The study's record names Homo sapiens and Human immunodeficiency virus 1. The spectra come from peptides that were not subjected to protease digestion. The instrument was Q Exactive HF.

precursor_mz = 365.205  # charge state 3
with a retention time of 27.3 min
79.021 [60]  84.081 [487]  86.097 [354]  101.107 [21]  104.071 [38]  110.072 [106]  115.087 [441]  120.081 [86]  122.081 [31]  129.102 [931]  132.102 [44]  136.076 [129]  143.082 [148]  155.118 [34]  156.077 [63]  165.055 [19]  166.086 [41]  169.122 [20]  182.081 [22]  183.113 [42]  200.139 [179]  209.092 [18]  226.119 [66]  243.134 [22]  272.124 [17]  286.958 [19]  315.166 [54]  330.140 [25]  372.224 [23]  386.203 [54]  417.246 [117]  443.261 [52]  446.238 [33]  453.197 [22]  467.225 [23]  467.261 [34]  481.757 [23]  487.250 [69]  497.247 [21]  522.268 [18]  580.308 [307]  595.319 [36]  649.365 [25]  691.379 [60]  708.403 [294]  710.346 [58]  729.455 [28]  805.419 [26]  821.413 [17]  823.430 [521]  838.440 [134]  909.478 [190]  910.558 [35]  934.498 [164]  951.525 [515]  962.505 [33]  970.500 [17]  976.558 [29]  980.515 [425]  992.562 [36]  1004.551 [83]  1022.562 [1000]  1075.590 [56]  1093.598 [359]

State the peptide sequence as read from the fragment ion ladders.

The precursor has m/z 365.205 and charge 3+, which gives a neutral mass of 1092.593 Da.

Here is the y series, read from the C-terminus and starting from water plus a proton (19.018):
y1 132.102: +113.084 = L/I
y3 417.246: +285.144 = a gap that could be E + R, or V + W
y4 580.308: +163.062 = Y
y5 708.403: +128.095 = K
y6 823.430: +115.027 = D
y7 951.525: +128.095 = K
y8 1022.562: +71.037 = A
Delta (MH+ - last y): 71.04 = A

b-ion series, N-terminus onward, starting at 1.007 (a proton):
b2 143.082: +142.075 = possibly A + A
b4 386.203: +243.121 = a gap that could be D + K, or R + S
b? 962.505: +576.302 = a gap that this step does not resolve
Step from the final b ion to the whole peptide (MH+ - H2O): 113.08 = L/I

Partial sequence: AAKDKY<gap 285.144>L. L is written for L/I.

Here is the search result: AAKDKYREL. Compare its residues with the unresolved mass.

285.144 = RE (calculated 285.144)
The peptide's calculated mass is 1092.593 Da.

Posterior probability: 99%
Identified fragments:
1022.56	y8
823.43	y6
951.53	y7
84.08	immonium K-NH3
115.09	a2
1093.60	p
86.10	immonium L/I
580.31	y4
708.40	y5
200.14	AK internal
934.50	y7-NH3
143.08	b2
136.08	immonium Y
417.25	y3
1004.55	y8-H2O
691.38	y5-NH3
386.20	b4
315.17	AKD internal
443.26	AKDK internal
132.10	y1
467.26	y7-H2O(2+)
962.51	b8
805.42	y6-H2O
481.76	b8(2+)
372.22	KDK internal
243.13	y2-H2O
101.11	immonium K